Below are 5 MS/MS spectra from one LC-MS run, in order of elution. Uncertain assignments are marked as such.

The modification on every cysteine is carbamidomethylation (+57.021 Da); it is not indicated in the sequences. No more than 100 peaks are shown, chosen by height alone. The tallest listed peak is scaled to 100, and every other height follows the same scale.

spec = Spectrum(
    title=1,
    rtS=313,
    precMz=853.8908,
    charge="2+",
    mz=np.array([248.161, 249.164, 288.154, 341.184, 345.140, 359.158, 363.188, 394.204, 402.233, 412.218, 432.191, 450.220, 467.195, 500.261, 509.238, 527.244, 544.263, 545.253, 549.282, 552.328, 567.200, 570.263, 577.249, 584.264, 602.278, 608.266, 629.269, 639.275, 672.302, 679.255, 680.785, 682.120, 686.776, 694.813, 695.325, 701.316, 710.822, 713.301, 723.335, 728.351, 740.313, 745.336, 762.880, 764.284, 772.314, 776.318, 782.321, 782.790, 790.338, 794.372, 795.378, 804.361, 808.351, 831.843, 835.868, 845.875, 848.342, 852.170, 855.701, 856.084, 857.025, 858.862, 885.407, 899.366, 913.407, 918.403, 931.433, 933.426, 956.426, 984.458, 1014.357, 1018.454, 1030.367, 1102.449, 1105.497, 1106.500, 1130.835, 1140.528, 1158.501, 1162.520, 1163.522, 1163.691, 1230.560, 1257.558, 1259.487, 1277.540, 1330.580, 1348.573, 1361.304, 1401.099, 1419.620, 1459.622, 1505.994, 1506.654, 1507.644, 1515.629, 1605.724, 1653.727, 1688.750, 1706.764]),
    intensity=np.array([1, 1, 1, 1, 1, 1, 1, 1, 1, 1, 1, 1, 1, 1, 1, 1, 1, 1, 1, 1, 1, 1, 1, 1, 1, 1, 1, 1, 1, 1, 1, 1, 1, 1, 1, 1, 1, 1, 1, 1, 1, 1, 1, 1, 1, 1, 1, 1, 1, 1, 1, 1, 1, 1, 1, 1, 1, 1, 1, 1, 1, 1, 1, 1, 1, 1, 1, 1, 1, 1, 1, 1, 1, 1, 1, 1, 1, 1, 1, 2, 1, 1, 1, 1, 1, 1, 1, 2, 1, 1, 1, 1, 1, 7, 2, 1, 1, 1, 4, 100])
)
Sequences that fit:
1) TVSAADGSTHACVSDTK, 90%
Monoisotopic mass: 1705.7577 Da
Error: +5.5 ppm
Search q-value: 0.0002
Protein: Uncharacterized protein (L914_08396, W2NFS7)
Position in protein: 886-902
Termini: one end was not made by the enzyme
Residues whose order the peaks leave open: S8-V13, T16-K17
Fragment assignments: 248.161 (y2), 249.164 (y2 13C), 288.154 (b3), 341.184 (b4-H2O), 363.188 (y3), 412.218 (b5-H2O), 450.220 (y4), 527.244 (b6-H2O), 545.253 (b6), 584.264 (b7-H2O), 602.278 (b7), 639.275 (y12^2), 1105.497 (y10), 1106.500 (y10 13C), 1162.520 (y11), 1163.522 (y11 13C), 1257.558 (b13), 1277.540 (y12), 1330.580 (y13-H2O), 1348.573 (y13), 1419.620 (y14), 1459.622 (b15), 1506.654 (y15), 1605.724 (y16), 1706.764 (parent)

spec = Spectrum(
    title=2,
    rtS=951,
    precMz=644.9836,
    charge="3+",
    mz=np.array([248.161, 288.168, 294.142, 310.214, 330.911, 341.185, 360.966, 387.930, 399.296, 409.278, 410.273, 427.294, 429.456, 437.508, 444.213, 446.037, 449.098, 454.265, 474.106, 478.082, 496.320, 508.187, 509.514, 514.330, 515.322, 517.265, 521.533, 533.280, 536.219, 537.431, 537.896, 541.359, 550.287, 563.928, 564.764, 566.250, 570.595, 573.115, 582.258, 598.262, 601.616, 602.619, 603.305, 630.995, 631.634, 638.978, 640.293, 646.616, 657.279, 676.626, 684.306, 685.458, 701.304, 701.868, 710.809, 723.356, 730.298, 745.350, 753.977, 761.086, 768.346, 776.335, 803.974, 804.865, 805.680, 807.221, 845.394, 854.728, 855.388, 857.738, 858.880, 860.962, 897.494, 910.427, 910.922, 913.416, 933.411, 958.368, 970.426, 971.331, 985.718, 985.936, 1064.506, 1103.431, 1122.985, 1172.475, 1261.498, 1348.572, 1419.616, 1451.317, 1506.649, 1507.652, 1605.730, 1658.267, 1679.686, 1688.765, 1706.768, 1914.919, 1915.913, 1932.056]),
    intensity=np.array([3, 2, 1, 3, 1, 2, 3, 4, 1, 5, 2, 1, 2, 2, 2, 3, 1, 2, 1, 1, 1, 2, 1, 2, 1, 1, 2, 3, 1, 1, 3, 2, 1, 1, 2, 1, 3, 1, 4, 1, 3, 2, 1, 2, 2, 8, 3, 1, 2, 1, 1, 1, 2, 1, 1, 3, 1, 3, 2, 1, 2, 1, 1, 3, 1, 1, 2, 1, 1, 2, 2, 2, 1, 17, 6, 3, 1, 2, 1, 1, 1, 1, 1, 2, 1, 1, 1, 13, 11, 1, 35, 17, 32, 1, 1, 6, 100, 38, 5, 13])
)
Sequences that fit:
1) LLTVSAADGSTHACVSDTK, 90%
Monoisotopic mass: 1931.9259 Da
Error: +1.6 ppm
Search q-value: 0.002
Protein: Uncharacterized protein (L914_08396, W2NFS7)
Position in protein: 884-902
Termini: one end was not made by the enzyme
Residues whose order the peaks leave open: A7-D17, T18-K19
Fragment assignments: 248.161 (y2), 310.214 (b3-H2O), 399.296 (a4), 409.278 (b4-H2O), 427.294 (b4), 496.320 (b5-H2O), 514.330 (b5), 638.978 (parent-H2O^3), 701.304 (y14-H2O^2), 910.427 (y18^2), 910.922 (y18^2 13C), 1348.572 (y13), 1419.616 (y14), 1506.649 (y15), 1507.652 (y15 13C), 1605.730 (y16), 1688.765 (y17-H2O), 1706.768 (y17)

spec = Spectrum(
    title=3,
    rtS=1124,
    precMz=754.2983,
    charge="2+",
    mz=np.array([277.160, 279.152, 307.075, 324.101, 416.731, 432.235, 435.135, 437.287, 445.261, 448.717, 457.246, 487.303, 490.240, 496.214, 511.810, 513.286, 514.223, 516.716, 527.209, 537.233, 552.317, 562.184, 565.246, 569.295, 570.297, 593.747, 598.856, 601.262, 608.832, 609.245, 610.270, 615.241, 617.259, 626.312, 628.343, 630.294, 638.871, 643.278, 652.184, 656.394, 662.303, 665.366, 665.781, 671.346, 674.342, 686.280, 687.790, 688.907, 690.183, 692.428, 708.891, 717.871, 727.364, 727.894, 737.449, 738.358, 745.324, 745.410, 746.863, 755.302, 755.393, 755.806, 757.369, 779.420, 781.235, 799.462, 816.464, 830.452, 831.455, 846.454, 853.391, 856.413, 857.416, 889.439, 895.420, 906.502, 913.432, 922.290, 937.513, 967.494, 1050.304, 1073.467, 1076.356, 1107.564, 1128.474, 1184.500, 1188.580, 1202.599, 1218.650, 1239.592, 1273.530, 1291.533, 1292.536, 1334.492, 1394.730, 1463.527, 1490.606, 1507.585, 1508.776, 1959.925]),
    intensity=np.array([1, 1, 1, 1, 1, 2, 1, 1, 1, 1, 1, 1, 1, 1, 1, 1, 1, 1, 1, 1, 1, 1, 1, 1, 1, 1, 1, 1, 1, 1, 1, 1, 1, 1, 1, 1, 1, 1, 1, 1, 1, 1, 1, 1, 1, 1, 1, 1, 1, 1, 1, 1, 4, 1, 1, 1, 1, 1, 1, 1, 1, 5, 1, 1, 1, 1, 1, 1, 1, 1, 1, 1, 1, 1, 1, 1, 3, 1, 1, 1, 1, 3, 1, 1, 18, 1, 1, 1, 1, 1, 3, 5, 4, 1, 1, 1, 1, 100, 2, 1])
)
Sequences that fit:
1) CYQ(-nh3)CGETGHWAR, 40%
Fragment assignments: 324.101 (b2), 432.235 (y3), 435.135 (b3), 537.233 (y9^2), 569.295 (y4), 570.297 (y4 13C), 626.312 (y5), 652.184 (b5), 727.364 (y6), 781.235 (b6), 856.413 (y7), 857.416 (y7 13C), 895.420 (y8-H2O), 913.432 (y8), 1073.467 (y9), 1076.356 (b9), 1184.500 (y10), 1507.585 (parent)

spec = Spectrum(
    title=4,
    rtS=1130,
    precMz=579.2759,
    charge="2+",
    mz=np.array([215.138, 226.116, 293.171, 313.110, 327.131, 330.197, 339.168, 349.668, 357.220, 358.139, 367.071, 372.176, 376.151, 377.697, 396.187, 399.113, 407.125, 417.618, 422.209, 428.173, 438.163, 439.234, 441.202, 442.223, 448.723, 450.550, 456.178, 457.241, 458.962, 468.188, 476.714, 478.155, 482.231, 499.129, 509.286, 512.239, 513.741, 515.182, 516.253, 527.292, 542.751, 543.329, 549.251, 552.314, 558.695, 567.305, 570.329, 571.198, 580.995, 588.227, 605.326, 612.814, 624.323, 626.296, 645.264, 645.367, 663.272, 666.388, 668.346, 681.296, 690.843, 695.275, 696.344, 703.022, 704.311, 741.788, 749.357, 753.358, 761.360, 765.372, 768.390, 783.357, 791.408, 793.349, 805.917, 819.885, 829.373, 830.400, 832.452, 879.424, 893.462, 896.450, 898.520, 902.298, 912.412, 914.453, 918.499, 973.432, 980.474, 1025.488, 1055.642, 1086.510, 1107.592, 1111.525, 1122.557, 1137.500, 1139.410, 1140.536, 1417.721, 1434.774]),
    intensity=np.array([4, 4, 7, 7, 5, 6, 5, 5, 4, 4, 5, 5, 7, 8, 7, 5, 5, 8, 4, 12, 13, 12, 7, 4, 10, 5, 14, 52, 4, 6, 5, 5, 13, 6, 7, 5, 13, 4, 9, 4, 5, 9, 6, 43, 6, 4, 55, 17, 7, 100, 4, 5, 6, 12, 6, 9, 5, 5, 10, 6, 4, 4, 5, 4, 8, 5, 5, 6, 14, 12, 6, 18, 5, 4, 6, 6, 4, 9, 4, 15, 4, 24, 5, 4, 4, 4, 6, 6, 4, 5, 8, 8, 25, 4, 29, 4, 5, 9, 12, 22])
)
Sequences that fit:
1) QTVQIPDNEGG, 99%
Monoisotopic mass: 1156.5360 Da
Error: +1.0 ppm
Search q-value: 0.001
Termini: one end was not made by the enzyme
Residues whose order the peaks leave open: Q1-V3, P6-D7
Fragment assignments: 327.131 (internal-PDN), 358.139 (y4-H2O), 376.151 (y4), 439.234 (b4-H2O), 457.241 (b4), 552.314 (b5-H2O), 570.329 (b5), 571.198 (y6-NH3), 588.227 (y6), 765.372 (b7-NH3), 829.373 (y8), 879.424 (b8-NH3), 896.450 (b8), 1025.488 (b9)

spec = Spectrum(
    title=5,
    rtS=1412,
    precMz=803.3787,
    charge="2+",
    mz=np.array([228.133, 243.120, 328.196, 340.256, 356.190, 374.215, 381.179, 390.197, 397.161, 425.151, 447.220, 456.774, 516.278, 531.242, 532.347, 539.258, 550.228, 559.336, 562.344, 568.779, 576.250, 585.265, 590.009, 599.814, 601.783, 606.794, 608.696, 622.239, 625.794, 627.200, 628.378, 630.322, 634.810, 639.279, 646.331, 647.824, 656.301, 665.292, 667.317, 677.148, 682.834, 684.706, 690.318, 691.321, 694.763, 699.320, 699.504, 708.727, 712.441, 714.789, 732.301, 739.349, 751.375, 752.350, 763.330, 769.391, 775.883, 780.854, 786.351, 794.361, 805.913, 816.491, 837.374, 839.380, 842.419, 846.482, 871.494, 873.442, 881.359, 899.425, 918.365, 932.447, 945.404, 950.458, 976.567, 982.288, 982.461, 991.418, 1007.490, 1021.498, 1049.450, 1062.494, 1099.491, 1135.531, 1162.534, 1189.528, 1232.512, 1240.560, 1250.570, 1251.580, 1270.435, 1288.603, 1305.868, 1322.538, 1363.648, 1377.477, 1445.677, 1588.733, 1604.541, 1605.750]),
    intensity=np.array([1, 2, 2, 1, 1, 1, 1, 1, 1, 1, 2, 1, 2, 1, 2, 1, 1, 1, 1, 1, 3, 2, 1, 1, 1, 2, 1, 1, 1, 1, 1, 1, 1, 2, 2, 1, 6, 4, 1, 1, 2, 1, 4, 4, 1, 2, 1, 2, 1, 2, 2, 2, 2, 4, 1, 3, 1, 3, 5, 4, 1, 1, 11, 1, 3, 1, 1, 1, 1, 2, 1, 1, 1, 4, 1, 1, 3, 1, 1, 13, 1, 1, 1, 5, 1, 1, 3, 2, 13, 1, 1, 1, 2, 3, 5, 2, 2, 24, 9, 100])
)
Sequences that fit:
1) AGNIN(deam)NALFNEGADGK, 95%
Monoisotopic mass: 1604.7431 Da
Error: -0.1 ppm
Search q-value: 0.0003
Residues whose order the peaks leave open: A1-G2, N10-E11, A13-K16
Fragment assignments: 328.196 (a4), 356.190 (b4), 390.197 (y4), 447.220 (y5), 585.265 (b6), 625.794 (y12^2), 639.279 (b7-NH3), 656.301 (b7), 690.318 (y7), 691.321 (y7 13C), 739.349 (y14^2), 751.375 (b8-H2O), 752.350 (b8-NH3), 769.391 (b8), 794.361 (parent-H2O^2), 837.374 (y8), 899.425 (b9-NH3), 932.447 (y9-H2O), 950.458 (y9), 1021.498 (y10), 1135.531 (y11), 1250.570 (y12), 1251.580 (y12 13C), 1363.648 (y13), 1605.750 (parent)

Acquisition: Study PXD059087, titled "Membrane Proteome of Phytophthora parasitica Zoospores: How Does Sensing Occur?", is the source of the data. The sample derives from Phytophthora nicotianae. Conditions of this sample: material: zoospore cell body membrane fraction; time: zoospore stage; medium: V8 liquid medium, then 2% water agar for 7 days, zoospores released in water; extract: membrane-enriched (Mem-PER), SDS-PAGE gel band in-gel tryptic digest. Digestion: trypsin. The instrument was timsTOF Pro.